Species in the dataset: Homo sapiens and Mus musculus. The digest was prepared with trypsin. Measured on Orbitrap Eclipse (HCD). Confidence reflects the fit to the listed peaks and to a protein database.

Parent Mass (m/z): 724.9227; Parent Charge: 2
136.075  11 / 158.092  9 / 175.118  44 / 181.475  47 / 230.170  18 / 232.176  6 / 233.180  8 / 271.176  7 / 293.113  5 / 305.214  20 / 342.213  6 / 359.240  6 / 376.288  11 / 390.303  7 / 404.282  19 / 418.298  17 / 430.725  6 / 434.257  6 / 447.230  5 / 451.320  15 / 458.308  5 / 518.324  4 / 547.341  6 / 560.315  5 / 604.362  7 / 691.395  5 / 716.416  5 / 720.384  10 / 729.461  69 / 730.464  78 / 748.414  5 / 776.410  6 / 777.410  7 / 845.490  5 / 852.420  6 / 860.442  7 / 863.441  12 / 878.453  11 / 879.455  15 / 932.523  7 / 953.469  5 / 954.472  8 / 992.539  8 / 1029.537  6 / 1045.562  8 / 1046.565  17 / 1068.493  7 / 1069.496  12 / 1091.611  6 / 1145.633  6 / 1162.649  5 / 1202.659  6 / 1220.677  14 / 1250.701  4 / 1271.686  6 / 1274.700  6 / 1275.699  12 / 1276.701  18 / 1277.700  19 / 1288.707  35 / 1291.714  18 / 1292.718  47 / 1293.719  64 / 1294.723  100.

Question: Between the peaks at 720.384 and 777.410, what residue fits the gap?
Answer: The peaks are 57.026 apart, matching glycine (G) with residue mass 57.021.

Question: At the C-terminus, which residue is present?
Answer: It is arginine (R).

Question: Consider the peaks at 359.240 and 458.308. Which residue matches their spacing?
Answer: Spacing 99.068 -> valine (V), residue mass 99.068.

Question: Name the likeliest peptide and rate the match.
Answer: [+304.2071]-VNSDGTLVALR, confident, 99%

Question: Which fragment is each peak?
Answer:
- y7, 729.461
- y1, 175.118
- whole tag, 305.214
- b1, 404.282
- b6, 878.453
- a1, 376.288
- b4, 720.384
- y1-NH3, 158.092
- y10, 1045.562
- b6-H2O, 860.442
- y2-NH3, 271.176
- b5, 777.410
- y3, 359.240
- y3-NH3, 342.213
- prec-NH3 2+, 716.416
- y4, 458.308
- b2, 518.324

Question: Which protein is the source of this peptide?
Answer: Cadherin-13 (Cdh13, Q9WTR5, Mus musculus), residues 75 to 85 (shared; other genes: 2).

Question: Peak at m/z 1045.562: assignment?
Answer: m/z 1045.562, ion y10, the last 10 residues (NSDGTLVALR), charge 1+.